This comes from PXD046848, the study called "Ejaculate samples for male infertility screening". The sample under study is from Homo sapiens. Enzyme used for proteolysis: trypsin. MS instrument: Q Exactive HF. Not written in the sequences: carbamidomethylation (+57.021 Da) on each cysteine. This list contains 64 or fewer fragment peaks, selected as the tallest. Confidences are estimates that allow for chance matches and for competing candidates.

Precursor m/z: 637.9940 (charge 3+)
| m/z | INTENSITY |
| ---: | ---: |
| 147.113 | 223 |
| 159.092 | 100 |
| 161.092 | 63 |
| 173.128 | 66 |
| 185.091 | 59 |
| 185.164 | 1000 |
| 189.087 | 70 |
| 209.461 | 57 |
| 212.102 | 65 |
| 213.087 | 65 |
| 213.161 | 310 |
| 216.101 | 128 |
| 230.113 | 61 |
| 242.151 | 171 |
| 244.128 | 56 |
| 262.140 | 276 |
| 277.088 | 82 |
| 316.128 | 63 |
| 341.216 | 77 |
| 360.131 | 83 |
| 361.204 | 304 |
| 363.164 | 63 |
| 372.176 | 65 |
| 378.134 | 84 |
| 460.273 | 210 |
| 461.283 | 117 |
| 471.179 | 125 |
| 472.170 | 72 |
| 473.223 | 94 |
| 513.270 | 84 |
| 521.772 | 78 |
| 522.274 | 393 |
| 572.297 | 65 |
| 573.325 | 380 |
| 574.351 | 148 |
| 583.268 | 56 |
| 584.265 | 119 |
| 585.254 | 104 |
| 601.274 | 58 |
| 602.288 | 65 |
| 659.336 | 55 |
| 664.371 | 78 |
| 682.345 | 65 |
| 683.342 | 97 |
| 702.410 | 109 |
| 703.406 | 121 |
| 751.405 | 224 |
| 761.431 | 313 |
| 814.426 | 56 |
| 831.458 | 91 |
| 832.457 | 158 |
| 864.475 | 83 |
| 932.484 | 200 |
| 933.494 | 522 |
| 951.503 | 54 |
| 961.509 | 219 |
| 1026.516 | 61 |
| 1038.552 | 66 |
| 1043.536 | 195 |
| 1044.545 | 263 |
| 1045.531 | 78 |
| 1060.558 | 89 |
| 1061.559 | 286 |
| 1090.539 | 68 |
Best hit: STQKDVSQSSISFQIEK
How sure: 99%
Chemical formula: C81H134N22O31; Precursor mass error: +0.9 ppm; Explained intensity: 15%; Bonds covered: 8 of 16; Protein: Semenogelin-2 (SEMG2, Q02383); Position in protein: 484-500; Precursor neutral mass: 1910.960 Da
Ions assigned: 147.113 is y1, 161.092 is a2, 189.087 is b2, 659.336 is b6, 664.371 is y5, 751.405 is y6, 864.475 is y7, 933.494 is y8-18, 951.503 is y8, 1038.552 is y9